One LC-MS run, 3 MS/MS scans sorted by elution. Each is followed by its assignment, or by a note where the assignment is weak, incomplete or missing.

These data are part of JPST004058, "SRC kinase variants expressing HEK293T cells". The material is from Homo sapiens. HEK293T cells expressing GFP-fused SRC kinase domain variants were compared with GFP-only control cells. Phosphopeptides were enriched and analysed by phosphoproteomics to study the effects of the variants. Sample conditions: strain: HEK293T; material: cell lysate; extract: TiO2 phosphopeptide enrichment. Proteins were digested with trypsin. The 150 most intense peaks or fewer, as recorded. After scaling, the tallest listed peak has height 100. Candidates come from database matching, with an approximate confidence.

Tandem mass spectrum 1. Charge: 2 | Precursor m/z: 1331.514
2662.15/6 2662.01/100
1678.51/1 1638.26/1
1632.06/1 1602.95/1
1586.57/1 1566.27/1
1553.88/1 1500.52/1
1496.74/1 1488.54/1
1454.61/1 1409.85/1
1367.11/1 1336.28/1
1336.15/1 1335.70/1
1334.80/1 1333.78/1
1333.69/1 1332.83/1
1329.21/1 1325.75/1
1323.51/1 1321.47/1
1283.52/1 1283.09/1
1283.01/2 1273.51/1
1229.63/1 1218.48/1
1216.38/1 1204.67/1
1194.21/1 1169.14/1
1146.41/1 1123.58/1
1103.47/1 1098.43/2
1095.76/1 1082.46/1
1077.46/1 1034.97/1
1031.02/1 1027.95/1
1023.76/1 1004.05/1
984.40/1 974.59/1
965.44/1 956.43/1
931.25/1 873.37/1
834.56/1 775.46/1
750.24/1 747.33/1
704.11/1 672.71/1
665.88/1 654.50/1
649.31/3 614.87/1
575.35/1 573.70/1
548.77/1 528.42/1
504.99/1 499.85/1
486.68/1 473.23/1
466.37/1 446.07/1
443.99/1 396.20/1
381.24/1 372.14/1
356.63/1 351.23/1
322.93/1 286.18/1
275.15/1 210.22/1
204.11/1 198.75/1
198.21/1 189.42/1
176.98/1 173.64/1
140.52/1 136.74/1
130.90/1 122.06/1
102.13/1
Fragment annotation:
mz,ion
649.31,y6
873.37,b9
984.40,b10-H2O
1077.46,y10
1146.41,y22^2
2662.01,parent
Match: LQEEGGGSDEEETGS[+79.9663]PSEDGMQSAR
Reliability: 0.50
Also possible: LQEEGGGSDEEET[+79.9663]GSPSEDGMQSAR (0.05); something unlisted (0.45)
The peaks do not settle the modification site.

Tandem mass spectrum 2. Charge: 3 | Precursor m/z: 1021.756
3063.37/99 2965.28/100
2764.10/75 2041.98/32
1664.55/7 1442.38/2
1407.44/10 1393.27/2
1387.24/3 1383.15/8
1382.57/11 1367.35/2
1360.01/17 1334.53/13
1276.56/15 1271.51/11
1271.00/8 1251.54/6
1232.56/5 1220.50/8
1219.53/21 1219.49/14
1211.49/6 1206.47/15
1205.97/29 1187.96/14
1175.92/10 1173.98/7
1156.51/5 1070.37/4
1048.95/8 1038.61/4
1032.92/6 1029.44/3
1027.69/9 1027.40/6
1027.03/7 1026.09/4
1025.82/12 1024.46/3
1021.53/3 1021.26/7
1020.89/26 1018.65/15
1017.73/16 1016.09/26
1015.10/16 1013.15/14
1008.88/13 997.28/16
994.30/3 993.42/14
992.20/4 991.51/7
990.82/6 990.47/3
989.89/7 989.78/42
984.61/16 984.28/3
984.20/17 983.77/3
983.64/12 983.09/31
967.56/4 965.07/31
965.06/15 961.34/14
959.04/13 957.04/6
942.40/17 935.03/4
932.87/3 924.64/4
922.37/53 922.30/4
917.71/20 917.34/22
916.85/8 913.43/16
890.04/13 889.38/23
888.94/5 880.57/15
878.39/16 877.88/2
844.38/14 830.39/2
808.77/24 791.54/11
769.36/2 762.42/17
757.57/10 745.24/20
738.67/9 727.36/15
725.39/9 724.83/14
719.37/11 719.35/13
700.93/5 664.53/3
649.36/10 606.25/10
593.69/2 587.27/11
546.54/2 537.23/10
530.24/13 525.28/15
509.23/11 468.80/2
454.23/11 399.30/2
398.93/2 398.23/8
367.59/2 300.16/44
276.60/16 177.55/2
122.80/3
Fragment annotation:
mz,ion
300.16,b3
454.23,b5
525.28,b6
725.39,y6
913.43,b10
932.87,y17-H3PO4^2
965.06,y27^3
1016.09,parent-NH3^3
1156.51,y22-H3PO4^2
1219.49,b24^2
1382.57,y26^2
2764.10,y26
Match: VAEPGAEATSSTGEES[+79.9663]GS[+79.9663]EHPPAVPMHNK
Reliability: 0.35
Also possible: VAEPGAEATSS[+79.9663]TGEESGS[+79.9663]EHPPAVPMHNK (0.05); VAEPGAEATSS[+79.9663]TGEES[+79.9663]GSEHPPAVPMHNK (0.05); VAEPGAEATS[+79.9663]STGEESGS[+79.9663]EHPPAVPMHNK (0.05); something unlisted (0.50)
The peaks do not settle the modification site.

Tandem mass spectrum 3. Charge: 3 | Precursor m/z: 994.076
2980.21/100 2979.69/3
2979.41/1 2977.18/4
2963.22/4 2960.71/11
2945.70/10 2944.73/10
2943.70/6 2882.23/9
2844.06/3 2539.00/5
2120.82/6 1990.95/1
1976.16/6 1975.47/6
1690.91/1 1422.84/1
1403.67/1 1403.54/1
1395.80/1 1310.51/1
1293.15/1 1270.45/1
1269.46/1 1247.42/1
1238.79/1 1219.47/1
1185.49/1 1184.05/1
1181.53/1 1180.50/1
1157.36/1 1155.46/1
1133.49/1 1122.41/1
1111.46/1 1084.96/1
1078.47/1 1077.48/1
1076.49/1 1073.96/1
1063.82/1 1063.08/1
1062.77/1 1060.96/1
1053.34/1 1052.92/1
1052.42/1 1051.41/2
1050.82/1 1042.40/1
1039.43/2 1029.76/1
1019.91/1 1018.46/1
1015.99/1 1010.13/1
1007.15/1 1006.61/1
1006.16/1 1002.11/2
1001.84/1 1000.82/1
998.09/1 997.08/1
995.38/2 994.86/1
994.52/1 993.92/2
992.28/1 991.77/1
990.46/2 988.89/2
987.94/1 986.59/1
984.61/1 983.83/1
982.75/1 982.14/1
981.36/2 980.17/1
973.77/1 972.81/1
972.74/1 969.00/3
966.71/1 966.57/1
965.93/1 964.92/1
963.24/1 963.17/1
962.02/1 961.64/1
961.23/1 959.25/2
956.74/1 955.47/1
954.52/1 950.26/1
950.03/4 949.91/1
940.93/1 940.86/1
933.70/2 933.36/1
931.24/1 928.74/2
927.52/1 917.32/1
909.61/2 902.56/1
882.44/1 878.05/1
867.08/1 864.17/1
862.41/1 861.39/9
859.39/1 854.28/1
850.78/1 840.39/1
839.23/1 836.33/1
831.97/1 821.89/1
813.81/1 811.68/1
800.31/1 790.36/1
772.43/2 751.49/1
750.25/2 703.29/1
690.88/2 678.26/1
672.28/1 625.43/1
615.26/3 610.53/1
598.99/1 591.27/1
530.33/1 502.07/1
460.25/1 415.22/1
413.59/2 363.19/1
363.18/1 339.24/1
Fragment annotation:
mz,ion
363.18,y3
615.26,b6
672.28,b7
861.39,y8
949.91,y17^2
1051.41,b20-H2O^2
1076.49,y10
1403.54,b27^2
2980.21,parent
Match: ALEEGDGS[+79.9663]VSGSS[+79.9663]PRSDISQPASQDGMR
Reliability: 0.10
Also possible: ALEEGDGSVSGSS[+79.9663]PRS[+79.9663]DISQPASQDGMR (0.05); ALEEGDGS[+79.9663]VSGSSPRS[+79.9663]DISQPASQDGMR (0.05); ALEEGDGSVS[+79.9663]GSS[+79.9663]PRSDISQPASQDGMR (0.05); something unlisted (0.75)
The peaks do not settle the modification site.